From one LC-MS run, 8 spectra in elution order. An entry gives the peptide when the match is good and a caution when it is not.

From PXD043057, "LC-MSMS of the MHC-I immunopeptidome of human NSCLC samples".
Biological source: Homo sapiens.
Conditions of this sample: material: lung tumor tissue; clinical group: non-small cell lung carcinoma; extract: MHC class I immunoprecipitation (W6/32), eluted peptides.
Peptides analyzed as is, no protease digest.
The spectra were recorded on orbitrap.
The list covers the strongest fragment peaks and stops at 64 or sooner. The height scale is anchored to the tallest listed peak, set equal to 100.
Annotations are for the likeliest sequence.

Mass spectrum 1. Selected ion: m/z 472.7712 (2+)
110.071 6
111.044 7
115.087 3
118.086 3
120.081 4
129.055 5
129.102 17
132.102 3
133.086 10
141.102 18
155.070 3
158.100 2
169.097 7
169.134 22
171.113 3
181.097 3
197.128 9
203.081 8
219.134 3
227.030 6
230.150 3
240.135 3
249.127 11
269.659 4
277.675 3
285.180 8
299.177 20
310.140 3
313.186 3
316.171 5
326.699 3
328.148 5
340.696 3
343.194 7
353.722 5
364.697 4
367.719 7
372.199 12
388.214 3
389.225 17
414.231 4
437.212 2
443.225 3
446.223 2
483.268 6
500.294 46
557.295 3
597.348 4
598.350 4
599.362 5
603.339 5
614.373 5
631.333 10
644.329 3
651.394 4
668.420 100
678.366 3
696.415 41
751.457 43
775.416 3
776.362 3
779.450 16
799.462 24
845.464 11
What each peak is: 118.086: y1, 249.127: y2, 299.177: b5++, 372.199: b3, 414.231: b7++, 483.268: b4-NH3, 500.294: b4, 597.348: b5, 668.420: a6, 696.415: b6
Top hit: RSQKPVMV
Reliability: 85%
Calculated mass: 943.5273 Da; Stretches of unproven order: R1-Q3

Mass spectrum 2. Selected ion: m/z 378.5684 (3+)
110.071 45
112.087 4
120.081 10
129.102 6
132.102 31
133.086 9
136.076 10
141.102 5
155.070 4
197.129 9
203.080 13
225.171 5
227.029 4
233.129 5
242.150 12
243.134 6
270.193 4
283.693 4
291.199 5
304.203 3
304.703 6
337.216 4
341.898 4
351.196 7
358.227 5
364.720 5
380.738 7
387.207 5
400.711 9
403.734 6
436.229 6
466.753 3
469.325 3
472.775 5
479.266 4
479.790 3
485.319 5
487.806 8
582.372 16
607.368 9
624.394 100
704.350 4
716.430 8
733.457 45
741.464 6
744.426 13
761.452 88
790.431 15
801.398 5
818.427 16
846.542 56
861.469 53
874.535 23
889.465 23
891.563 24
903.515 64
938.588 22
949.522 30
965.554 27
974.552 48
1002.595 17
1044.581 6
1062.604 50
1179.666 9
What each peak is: 110.071: immonium H, 112.087: immonium R-NH3, 132.102: y1, 242.150: y2-H2O, 243.134: y2-NH3, 270.193: b2, 607.368: b5-NH3, 624.394: b5, 733.457: a6, 744.426: b6-NH3, 761.452: b6, 846.542: a7, 874.535: b7, 1002.595: b8
Top hit: RITPRHLQL
Reliability: 90%
Calculated mass: 1132.6829 Da; Stretches of unproven order: R1-I2, T3-R5

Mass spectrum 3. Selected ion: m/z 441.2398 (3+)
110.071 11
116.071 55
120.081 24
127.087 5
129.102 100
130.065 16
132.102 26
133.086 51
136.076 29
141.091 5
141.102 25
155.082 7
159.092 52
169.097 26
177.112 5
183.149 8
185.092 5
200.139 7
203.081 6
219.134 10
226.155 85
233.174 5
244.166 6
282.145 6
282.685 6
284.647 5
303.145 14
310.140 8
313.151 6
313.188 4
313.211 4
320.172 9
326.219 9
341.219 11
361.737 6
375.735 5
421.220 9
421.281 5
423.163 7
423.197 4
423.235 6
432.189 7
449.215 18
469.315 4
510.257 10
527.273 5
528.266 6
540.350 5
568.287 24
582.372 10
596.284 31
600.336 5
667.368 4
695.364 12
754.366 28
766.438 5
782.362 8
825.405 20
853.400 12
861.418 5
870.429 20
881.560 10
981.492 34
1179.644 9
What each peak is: 116.071: y1, 120.081: immonium F, 136.076: immonium Y, 159.092: immonium W, 226.155: y2-H2O, 244.166: y2, 303.145: b2-NH3, 320.172: b2, 341.219: y3, 421.220: a3, 432.189: b3-NH3, 449.215: b3, 469.315: y4, 540.350: y5, 568.287: a4, 596.284: b4, 754.366: a5, 782.362: b5, 825.405: a6, 853.400: b6, 981.492: b7
Top hit: YREFWAKPKP
Reliability: 99%
Calculated mass: 1320.6979 Da; Stretches of unproven order: Y1-R2

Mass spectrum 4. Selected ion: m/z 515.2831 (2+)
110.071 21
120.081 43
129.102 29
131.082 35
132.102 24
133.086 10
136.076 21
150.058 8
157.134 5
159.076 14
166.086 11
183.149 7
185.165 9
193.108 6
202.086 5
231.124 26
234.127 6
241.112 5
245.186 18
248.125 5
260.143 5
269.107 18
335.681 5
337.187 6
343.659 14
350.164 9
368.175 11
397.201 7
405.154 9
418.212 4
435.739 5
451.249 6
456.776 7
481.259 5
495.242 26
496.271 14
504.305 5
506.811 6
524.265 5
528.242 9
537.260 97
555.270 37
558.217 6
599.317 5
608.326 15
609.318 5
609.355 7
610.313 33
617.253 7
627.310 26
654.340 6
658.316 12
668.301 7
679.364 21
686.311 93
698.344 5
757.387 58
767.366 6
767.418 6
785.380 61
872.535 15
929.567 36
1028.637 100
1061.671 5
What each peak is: 110.071: immonium H, 131.082: a2, 132.102: y1, 159.076: b2, 245.186: y2, 343.659: b6++, 368.175: int. HMV, 397.201: int. MKH, 418.212: b4, 481.259: int. HMVI, 496.271: int. KHMV, 528.242: int. MKHM, 537.260: b5-H2O, 555.270: b5, 658.316: a6, 668.301: b6-H2O, 686.311: b6, 757.387: a7, 767.366: b7-H2O, 785.380: b7
Top hit: SAMKHMVIL
Reliability: 95%
Calculated mass: 1028.5511 Da; Stretches of unproven order: S1-A2, M3-K4

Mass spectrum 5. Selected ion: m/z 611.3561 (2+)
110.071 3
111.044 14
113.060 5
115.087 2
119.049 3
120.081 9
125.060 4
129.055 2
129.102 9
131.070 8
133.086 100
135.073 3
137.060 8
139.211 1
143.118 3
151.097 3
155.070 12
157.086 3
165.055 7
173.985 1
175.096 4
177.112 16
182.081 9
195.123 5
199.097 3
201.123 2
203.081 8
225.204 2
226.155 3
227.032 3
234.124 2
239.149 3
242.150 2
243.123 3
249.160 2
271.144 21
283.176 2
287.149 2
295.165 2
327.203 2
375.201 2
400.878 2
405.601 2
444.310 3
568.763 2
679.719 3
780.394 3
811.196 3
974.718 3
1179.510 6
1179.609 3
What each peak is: nothing assigned
Top hit: no reliable match

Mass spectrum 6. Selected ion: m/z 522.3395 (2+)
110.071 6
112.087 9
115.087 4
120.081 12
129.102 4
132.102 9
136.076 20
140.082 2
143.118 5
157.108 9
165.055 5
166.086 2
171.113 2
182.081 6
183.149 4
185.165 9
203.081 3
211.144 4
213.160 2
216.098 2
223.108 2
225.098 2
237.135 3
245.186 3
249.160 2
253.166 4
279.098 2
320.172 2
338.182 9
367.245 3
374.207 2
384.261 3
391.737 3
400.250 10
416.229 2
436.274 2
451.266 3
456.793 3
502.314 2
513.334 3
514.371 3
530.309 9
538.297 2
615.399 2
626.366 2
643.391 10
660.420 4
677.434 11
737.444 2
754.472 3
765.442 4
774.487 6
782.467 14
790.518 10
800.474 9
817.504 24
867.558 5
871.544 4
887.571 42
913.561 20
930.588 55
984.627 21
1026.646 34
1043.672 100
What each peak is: 112.087: immonium R-NH3, 132.102: y1, 136.076: immonium Y, 237.135: b2-NH3, 245.186: y2, 367.245: b3, 374.207: int. PLY, 384.261: y3-NH3, 391.737: b6-NH3++, 400.250: b6++, 456.793: b7++, 502.314: a4, 513.334: p-H2O++, 514.371: y4, 530.309: b4, 615.399: a5, 626.366: b5-NH3, 643.391: b5, 677.434: y5, 782.467: b6-NH3, 790.518: y6, 887.571: y7, 1043.672: p
Top hit: RPLYLRLL
Reliability: 99%
Calculated mass: 1042.6651 Da; Stretches of unproven order: none

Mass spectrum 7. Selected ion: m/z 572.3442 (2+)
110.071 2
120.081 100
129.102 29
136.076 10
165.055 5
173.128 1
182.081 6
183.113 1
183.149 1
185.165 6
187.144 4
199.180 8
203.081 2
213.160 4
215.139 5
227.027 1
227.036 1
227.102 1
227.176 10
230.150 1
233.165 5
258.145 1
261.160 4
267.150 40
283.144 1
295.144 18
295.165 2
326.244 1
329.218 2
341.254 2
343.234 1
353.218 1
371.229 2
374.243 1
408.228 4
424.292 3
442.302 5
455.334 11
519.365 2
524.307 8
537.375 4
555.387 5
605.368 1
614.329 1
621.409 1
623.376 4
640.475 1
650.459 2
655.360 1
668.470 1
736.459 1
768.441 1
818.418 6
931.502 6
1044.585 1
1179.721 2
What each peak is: 120.081: immonium F, 136.076: immonium Y, 182.081: y1, 187.144: int. TL-CO, 199.180: int. LI-CO, 215.139: int. TL, 227.176: int. LI, 230.150: int. KT, 233.165: int. FL-CO, 261.160: int. FL, 267.150: a2, 295.144: b2, 295.165: y2, 329.218: int. VKT, 341.254: int. IVK, 343.234: int. KTL, 374.243: int. FLI, 408.228: b3, 442.302: int. IVKT, 524.307: y4, 605.368: y5-H2O, 623.376: y5, 736.459: y6
Top hit: FFLIVKTLY
Reliability: 95%
Calculated mass: 1142.6740 Da; Stretches of unproven order: K6-T7
Another precursor seems to contribute: VLLGFLYRY/2 at m/z 572.33, with 213.160: b2, 326.244: b3, 614.329: y4, 818.418: y6, 931.502: y7, 1044.585: y8

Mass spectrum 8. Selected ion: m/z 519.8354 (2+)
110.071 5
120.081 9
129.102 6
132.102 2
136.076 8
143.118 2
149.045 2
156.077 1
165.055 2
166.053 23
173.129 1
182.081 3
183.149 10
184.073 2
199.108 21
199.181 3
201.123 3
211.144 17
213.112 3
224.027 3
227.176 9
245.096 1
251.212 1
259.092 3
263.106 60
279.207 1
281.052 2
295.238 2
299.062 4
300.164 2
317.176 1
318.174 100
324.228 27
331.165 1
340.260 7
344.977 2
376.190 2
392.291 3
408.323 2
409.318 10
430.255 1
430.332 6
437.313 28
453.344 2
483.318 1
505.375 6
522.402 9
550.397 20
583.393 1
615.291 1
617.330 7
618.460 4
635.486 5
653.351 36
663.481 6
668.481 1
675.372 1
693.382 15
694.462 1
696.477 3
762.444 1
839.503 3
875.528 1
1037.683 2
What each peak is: 166.053: y1, 183.149: a2, 199.108: y2-CH4SO, 211.144: b2, 245.096: y2-H2O, 263.106: y2, 324.228: b3, 340.260: int. LLL, 376.190: y3, 409.318: a4, 437.313: b4, 453.344: int. LLLL, 522.402: a5, 550.397: b5, 635.486: a6, 663.481: b6
Top hit: LPLLLLLPM[+15.9949]
Reliability: 99%
Calculated mass: 1037.6559 Da; Stretches of unproven order: L1-P2